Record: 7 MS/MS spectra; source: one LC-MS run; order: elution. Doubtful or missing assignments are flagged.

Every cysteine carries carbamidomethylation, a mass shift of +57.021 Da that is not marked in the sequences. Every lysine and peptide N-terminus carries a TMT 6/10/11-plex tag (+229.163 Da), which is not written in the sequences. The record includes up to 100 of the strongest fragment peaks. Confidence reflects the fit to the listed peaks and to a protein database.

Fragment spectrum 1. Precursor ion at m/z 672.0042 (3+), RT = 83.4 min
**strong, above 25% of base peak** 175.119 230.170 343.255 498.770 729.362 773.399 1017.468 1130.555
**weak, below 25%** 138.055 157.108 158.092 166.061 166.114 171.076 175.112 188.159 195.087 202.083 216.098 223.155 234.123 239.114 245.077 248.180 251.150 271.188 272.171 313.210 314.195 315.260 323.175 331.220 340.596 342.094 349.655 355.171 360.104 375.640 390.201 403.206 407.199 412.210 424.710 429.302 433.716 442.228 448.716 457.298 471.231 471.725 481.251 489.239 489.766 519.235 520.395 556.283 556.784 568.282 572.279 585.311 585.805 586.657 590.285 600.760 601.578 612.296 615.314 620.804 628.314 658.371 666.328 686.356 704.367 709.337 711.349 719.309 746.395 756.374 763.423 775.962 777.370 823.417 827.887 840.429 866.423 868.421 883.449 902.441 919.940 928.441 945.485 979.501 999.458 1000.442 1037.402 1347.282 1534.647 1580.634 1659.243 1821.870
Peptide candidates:
  LNSNDEDIHTANERR selected as M+1 | 0.99
Backbone bonds with an ion: 12 of 14
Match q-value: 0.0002
Fragment annotation:
157.108	y_1-H2O
158.092	y_1-NH3
166.114	y_2^2+
175.119	y_1
202.083	int. NS
223.155	int. IH-CO
230.170	intact tag
239.114	int. HT
245.077	int. DE
251.150	int. IH
313.210	y_2-H2O
314.195	y_2-NH3
315.260	a_1
323.175	y_5^2+
331.220	y_2
342.094	int. DED-H2O
343.255	b_1
360.104	int. DED
429.302	a_2
433.716	y_7-NH3^2+
442.228	y_7^2+
457.298	b_2
471.231	int. ANER
489.766	y_8-H2O^2+
498.770	y_8^2+
556.283	y_9^2+
556.784	y_9^2+ iso1
612.296	y_10-NH3^2+
620.804	y_10^2+
628.314	y_5-NH3
658.371	b_4
711.349	b_11-H2O^2+
729.362	y_6-NH3
746.395	y_6
756.374	b_5-NH3
773.399	b_5
777.370	b_12^2+
866.423	y_7-NH3
883.449	y_7
902.441	b_6
919.940	b_14^2+
979.501	y_8-NH3
999.458	b_7-H2O
1000.442	b_7-NH3
1017.468	b_7
1130.555	b_8
1821.870	b_14-NH3

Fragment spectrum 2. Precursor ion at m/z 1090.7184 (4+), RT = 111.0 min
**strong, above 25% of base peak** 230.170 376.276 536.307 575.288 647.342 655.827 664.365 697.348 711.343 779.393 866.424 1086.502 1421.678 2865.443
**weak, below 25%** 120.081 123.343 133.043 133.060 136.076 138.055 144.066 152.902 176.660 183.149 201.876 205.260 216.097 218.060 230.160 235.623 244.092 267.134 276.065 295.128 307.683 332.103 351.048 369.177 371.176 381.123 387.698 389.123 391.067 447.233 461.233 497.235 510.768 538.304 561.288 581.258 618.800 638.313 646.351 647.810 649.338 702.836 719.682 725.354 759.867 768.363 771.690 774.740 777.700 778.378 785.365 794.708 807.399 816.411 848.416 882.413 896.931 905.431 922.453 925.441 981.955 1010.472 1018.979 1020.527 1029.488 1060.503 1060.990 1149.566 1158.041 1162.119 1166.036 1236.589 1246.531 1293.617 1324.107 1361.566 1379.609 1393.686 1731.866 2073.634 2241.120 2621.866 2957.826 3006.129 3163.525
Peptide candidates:
  RNNCFVESGQPICGNGM[+15.9949]VEQGEECDCGYSDQCK selected as M+1 | 0.98
Backbone bonds with an ion: 21 of 32
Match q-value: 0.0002
Fragment annotation:
120.081	imm F
133.043	imm C(cam)
136.076	imm Y
216.097	int. DQ-CO
218.060	int. CG
230.170	intact tag
244.092	int. DQ
276.065	int. CD
307.683	b_3^2+
332.103	int. CGN
371.176	int. PIC
376.276	y_1
381.123	int. CGY
387.698	b_4^2+
389.123	int. NNC
461.233	b_5^2+
510.768	b_6^2+
536.307	y_2
575.288	b_7^2+
618.800	b_8^2+
638.313	b_9-H2O^2+
646.351	y_3-H2O
647.342	y_3-NH3
664.365	y_3
702.836	b_10-NH3^2+
711.343	b_10^2+
759.867	b_11^2+
779.393	y_4
807.399	b_12-H2O^2+
816.411	b_12^2+
848.416	y_5-H2O
866.424	y_5
981.955	b_15^2+
1010.472	b_16^2+
1020.527	b_6
1029.488	y_6
1086.502	y_7
1149.566	b_7
1236.589	b_8
1246.531	y_8
1293.617	b_9
1361.566	y_9
1393.686	a_10
1421.678	b_10

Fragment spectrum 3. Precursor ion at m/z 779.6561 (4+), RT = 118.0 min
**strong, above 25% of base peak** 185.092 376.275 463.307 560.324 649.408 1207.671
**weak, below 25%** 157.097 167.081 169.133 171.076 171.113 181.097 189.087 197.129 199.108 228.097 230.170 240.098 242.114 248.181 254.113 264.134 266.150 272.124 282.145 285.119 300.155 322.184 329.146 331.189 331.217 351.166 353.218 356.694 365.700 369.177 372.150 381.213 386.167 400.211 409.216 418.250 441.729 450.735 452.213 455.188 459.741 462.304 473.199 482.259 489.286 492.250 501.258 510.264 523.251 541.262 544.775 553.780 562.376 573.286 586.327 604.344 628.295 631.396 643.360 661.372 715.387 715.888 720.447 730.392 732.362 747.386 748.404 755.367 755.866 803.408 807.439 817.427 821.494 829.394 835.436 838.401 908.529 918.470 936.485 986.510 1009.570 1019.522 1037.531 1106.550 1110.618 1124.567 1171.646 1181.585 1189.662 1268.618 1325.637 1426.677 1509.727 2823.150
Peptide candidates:
  TSAATSSTTSGSGTTPSPVPTTSTASVSK selected as M+1 | 0.99
Backbone bonds with an ion: 24 of 28
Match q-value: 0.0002
Fragment annotation:
157.097	int. PS-CO
167.081	int. PS-H2O
169.133	int. PV-CO
171.076	int. TS-H2O
171.113	int. TP-CO
181.097	int. TP-H2O
185.092	int. PS
189.087	int. TS
197.129	int. PV
199.108	int. TP
230.170	intact tag
264.134	int. PSP-H2O
282.145	int. PSP
300.155	int. TTP
331.217	b_1
376.275	y_1
381.213	int. PSPV
418.250	b_2
463.307	y_2
489.286	b_3
560.324	b_4
562.376	y_3
604.344	y_10^2+
631.396	y_4-H2O
643.360	b_5-H2O
649.408	y_4
661.372	b_5
720.447	y_5
730.392	b_6-H2O
748.404	b_6
807.439	a_7
817.427	b_7-H2O
821.494	y_6
835.436	b_7
908.529	y_7
918.470	b_8-H2O
936.485	b_8
1009.570	y_8
1019.522	b_9-H2O
1037.531	b_9
1106.550	b_10-H2O
1110.618	y_9
1124.567	b_10
1181.585	b_11
1189.662	y_10-H2O
1207.671	y_10
1268.618	b_12
1325.637	b_13
1426.677	b_14
1509.727	b_15-H2O

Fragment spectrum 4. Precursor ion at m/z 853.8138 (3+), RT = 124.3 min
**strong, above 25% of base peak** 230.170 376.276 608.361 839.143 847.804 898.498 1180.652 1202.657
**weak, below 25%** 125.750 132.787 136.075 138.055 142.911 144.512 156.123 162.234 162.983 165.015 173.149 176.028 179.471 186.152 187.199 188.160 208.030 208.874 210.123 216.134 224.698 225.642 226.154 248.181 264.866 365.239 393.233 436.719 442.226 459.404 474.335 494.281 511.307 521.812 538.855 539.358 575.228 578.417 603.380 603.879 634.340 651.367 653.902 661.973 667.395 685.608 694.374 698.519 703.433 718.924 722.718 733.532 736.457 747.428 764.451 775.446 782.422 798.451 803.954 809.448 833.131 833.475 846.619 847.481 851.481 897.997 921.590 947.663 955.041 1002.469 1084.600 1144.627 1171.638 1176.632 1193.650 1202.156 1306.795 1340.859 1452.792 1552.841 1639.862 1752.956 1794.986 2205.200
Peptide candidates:
  YTRISTGGGETEETLKK selected as M+2 | 0.90
Backbone bonds with an ion: 12 of 16
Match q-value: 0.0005
Fragment annotation:
136.075	imm Y
230.170	intact tag
365.239	a_1
376.276	y_1
393.233	b_1
474.335	y_4^2+
494.281	b_2
538.855	y_5^2+
539.358	y_5^2+ iso1
603.380	y_6^2+
603.879	y_6^2+ iso1
653.902	y_7^2+
733.532	y_2
775.446	y_10^2+
803.954	y_11^2+
833.475	b_5-NH3
846.619	y_3
847.481	prec-NH3^3+
897.997	y_13^2+
898.498	y_13^2+ iso1
947.663	y_4
1306.795	y_7
1794.986	y_13

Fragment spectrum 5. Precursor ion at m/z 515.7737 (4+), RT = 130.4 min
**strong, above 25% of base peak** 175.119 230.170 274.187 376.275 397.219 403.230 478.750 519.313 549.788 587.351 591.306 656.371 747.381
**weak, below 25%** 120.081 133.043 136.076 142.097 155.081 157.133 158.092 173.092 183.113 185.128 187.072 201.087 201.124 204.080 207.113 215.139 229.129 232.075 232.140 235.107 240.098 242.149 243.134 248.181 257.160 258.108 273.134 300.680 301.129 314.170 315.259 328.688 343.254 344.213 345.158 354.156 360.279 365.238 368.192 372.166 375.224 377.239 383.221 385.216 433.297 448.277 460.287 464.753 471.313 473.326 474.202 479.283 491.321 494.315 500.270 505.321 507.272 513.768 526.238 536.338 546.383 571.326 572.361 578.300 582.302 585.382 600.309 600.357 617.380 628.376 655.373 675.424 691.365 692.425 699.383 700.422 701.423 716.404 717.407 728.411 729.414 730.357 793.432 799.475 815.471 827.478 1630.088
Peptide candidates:
  FAAHHYAATLCALEVR selected as M+1 | 0.99
Backbone bonds with an ion: 13 of 15
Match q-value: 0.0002
Fragment annotation:
120.081	imm F
133.043	imm C(cam)
136.076	imm Y
155.081	int. AT-H2O
157.133	int. AL-CO
158.092	y_1-NH3
173.092	int. AT
175.119	y_1
185.128	int. AL
204.080	int. CA-CO
207.113	int. YA-CO
215.139	int. TL
230.170	intact tag
232.075	int. CA
235.107	int. YA
243.134	int. LE
257.160	y_2-NH3
273.134	int. HY-CO
274.187	y_2
301.129	int. HY
314.170	int. ALE
328.688	b_4^2+
345.158	int. LCA
372.166	int. HYA
377.239	b_1
385.216	y_3-H2O
397.219	b_5^2+
403.230	y_3
448.277	b_2
474.202	int. CALE
478.750	b_6^2+
491.321	a_3
519.313	b_3
549.788	b_8^2+
587.351	y_5
591.306	b_9-H2O^2+
600.309	b_9^2+
628.376	a_4
656.371	b_4
730.357	y_6-NH3
747.381	y_6
793.432	b_5

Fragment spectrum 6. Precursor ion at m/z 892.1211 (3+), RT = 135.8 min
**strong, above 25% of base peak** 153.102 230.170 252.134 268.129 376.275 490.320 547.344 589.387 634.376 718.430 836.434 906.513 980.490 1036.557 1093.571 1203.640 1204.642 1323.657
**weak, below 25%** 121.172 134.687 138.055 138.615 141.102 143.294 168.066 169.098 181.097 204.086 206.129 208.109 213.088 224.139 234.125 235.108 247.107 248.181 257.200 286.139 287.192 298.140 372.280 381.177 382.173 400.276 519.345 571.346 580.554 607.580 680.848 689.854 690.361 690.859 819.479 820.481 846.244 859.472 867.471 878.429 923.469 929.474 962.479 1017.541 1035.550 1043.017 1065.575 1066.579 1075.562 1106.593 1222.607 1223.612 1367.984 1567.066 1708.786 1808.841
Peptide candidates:
  GLFSSDSGIEM[+15.9949]TPAESTEVNK selected as M+1 | 0.90
Backbone bonds with an ion: 18 of 20
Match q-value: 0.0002
Fragment annotation:
141.102	int. PA-CO
169.098	int. PA
230.170	intact tag
235.108	int. FS
287.192	b_1
298.140	int. PAE
372.280	a_2
376.275	y_1
400.276	b_2
490.320	y_2
519.345	a_3
547.344	b_3
589.387	y_3
634.376	b_4
718.430	y_4
819.479	y_5
820.481	y_5 iso1
836.434	b_6
906.513	y_6
923.469	b_7
962.479	b_8-H2O
980.490	b_8
1017.541	y_7-H2O
1035.550	y_7
1036.557	y_7 iso1
1065.575	a_9
1066.579	a_9 iso1
1075.562	b_9-H2O
1093.571	b_9
1106.593	y_8
1203.640	y_9
1204.642	y_9 iso1
1222.607	b_10
1223.612	b_10 iso1

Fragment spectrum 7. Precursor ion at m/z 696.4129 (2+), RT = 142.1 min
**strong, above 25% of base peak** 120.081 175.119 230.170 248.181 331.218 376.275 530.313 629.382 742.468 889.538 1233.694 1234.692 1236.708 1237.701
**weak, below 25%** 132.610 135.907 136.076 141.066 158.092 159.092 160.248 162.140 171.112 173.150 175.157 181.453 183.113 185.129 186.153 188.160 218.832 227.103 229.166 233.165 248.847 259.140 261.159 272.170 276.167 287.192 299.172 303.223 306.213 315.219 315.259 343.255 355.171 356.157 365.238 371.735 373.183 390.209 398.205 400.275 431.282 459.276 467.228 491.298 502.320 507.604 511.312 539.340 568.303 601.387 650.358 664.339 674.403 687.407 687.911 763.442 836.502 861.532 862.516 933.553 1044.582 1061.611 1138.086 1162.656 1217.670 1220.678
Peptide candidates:
  TQAVIFINTR | 0.50
  TQAVIFLNTR | 0.50
The I/L forms fit the peaks equally well.
Fragment annotation for the leading candidate:
120.081	imm F
158.092	y_1-NH3
171.112	int. AV
175.119	y_1
230.170	intact tag
233.165	int. IF-CO
259.140	y_2-NH3
261.159	int. IF
276.167	y_2
299.172	int. QAV
303.223	a_1
331.218	b_1
373.183	y_3-NH3
390.209	y_3
431.282	a_2
459.276	b_2
502.320	a_3
530.313	b_3
601.387	a_4
629.382	b_4
650.358	y_5
687.407	prec-H2O^2+
687.911	prec-H2O^2+ iso1
742.468	b_5
763.442	y_6
862.516	y_7
889.538	b_6
933.553	y_8
1044.582	y_9-NH3
1061.611	y_9

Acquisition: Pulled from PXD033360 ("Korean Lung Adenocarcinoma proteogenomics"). Sample: Homo sapiens. Recorded for this sample: material: lung tissue; clinical group: never-smoker lung adenocarcinoma without EGFR or ALK alteration; extract: tryptic peptides, high-pH reversed-phase fraction, global proteome; fraction: 15. The protein sample was treated with trypsin for digestion. The measurements used Q Exactive as the mass spectrometer and HCD for fragmentation.